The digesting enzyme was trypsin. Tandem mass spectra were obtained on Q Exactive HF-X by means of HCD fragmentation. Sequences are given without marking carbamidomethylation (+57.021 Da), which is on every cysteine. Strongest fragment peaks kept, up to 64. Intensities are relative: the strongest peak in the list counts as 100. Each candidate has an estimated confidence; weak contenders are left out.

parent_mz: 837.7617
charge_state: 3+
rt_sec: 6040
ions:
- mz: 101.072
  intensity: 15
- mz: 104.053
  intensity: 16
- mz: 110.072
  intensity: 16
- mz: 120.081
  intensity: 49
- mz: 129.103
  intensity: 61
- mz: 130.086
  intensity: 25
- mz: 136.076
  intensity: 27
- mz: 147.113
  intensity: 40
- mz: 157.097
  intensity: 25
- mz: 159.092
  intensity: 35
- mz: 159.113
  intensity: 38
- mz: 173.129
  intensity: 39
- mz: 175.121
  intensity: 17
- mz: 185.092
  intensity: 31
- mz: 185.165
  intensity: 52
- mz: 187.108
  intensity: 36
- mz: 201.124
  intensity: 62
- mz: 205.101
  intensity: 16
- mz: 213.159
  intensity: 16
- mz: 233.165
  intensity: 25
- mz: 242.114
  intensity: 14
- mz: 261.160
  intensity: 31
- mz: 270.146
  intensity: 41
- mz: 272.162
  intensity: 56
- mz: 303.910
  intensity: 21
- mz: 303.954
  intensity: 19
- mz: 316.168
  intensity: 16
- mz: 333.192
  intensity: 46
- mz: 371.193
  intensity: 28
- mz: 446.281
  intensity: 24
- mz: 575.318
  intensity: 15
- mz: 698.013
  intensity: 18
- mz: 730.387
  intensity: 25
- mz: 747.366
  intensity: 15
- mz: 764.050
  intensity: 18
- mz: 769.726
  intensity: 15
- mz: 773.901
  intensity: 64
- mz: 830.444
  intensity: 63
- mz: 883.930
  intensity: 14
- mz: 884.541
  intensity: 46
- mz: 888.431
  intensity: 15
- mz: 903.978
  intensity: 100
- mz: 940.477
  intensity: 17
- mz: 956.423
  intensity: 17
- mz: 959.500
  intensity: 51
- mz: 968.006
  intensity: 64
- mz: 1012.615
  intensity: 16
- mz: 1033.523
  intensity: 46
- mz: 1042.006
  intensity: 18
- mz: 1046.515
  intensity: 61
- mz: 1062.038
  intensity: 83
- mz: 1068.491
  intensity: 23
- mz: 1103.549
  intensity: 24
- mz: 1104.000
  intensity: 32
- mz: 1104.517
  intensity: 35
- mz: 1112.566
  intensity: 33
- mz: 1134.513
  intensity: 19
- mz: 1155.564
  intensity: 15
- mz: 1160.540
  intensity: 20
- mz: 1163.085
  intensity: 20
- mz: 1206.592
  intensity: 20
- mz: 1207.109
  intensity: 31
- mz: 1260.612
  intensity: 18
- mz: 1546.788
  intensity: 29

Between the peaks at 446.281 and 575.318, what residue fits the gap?
The gap amounts to 129.037; the matching residue is glutamate (E) at residue mass 129.043.

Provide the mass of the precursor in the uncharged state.
2510.263 Da, where the mass equals 3 times (m/z − 1.00728).

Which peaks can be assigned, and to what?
[(147.113, "y1 +K"), (333.192, "y2 +W"), (446.281, "y3 +L"), (575.318, "y4 +E"), (1012.615, "y8"), (730.387, "y12^2"), (1546.788, "y13 +S"), (773.901, "y13^2"), (830.444, "y14^2 +L"), (903.978, "y15^2 +F"), (968.006, "y16^2 +Q"), (1033.523, "y17^2 +M"), (1062.038, "y18^2 +G"), (1112.566, "y19^2 +T"), (1163.085, "y20^2 +T"), (1206.592, "y21^2 +S"), (187.108, "b2 +VS"), (129.103, "y1-18"), (130.086, "y1-17"), (316.168, "y2-17"), (959.500, "y16-17^2"), (1103.549, "y19-18^2"), (270.146, "b3-18"), (371.193, "b4-18"), (159.113, "a2"), (173.129, "LS-28 internal"), (185.165, "VI-28 internal"), (201.124, "LS internal"), (213.159, "VI internal"), (233.165, "FL-28 internal"), (261.160, "FL internal"), (101.072, "immonium Q"), (104.053, "immonium M"), (120.081, "immonium F"), (159.092, "immonium W")]

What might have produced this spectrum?
VSTTGMQFLSGCTEKPVIELWK
Conf.: 0.99